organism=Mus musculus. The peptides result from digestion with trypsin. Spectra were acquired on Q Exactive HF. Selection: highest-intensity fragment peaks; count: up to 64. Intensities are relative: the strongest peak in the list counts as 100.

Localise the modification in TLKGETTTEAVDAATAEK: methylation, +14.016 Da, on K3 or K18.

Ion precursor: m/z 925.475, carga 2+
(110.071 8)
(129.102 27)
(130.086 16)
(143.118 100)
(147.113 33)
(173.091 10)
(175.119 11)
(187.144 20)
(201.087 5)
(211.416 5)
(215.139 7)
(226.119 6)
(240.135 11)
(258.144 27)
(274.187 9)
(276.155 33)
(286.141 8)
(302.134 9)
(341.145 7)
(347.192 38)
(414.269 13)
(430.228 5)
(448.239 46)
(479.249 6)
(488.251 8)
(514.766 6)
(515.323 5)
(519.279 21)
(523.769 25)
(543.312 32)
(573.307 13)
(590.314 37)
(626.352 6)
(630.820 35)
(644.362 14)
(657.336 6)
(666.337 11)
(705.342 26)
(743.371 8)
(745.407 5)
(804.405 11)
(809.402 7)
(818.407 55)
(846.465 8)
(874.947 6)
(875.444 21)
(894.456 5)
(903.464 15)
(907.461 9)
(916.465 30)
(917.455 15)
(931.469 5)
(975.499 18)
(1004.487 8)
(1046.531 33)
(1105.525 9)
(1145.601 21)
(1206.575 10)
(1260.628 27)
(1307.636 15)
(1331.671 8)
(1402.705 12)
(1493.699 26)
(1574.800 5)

TLK[Methyl]GETTTEAVDAATAEK, modified at K3. Checked against y3 at 347.192, y4 at 448.239 and y6 at 590.314: K3 fits, no fit for K18.

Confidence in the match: strong, 90%
Ion assignments:
129.102: y1-H2O
130.086: y1-NH3
147.113: y1
173.091: internal AT
187.144: a2
201.087: internal EA
215.139: b2
258.144: y2-H2O
276.155: y2
286.141: internal AVD
302.134: internal TEA
347.192: y3
414.269: b4
430.228: y4-H2O
448.239: y4
479.249: b9-H2O^2
488.251: b9^2
514.766: b10-H2O^2
519.279: y5
523.769: b10^2
543.312: b5
573.307: b11^2
590.314: y6
626.352: b6-H2O
630.820: b12^2
644.362: b6
657.336: b13-H2O^2
666.337: b13^2
705.342: y7
743.371: b15-H2O^2
745.407: b7
804.405: y8
809.402: y16-H2O^2
818.407: y16^2
846.465: b8
874.947: y17^2
875.444: y9
916.465: prec-H2O^2
975.499: b9
1004.487: y10
1046.531: b10
1105.525: y11
1145.601: b11
1206.575: y12
1260.628: b12
1307.636: y13
1331.671: b13
1402.705: b14
1493.699: y15
1574.800: b16